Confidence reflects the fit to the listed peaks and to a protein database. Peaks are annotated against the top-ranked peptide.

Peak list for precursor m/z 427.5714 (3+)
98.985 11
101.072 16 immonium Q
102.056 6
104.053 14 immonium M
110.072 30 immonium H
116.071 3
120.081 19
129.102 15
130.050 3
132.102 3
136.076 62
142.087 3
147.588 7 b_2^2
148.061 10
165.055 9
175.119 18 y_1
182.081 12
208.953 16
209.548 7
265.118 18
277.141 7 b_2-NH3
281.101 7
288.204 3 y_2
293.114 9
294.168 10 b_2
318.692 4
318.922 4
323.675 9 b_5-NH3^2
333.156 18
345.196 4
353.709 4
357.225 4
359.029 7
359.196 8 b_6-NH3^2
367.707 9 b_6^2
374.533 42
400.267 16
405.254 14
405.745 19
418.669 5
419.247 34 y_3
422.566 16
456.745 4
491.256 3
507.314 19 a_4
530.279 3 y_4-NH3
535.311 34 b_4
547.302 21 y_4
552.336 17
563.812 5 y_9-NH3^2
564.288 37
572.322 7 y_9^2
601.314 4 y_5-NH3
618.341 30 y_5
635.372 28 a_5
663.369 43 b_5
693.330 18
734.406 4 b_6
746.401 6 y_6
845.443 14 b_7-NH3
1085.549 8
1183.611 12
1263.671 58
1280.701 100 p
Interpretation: HRLQQAQMLR
Probability correct: 0.85
Alternatives: HRLQQAQLMR (0.10)
The evidence is split between these peptides.
Calculated monoisotopic mass: 1279.6932 Da
Backbone bonds with an ion: 8 of 9
From protein: Histone acetyltransferase p300 (EP300, Q09472)
Neutral mass: 1279.692 Da
Residues whose order the peaks leave open: L3-Q4

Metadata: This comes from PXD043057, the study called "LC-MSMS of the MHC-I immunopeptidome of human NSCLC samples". The sample derives from Homo sapiens. The sample: material: lung tumor tissue; clinical group: non-small cell lung carcinoma; extract: MHC class I immunoprecipitation (W6/32), eluted peptides. Sample preparation did not include digestion with a protease. Measurements were performed with orbitrap as the instrument.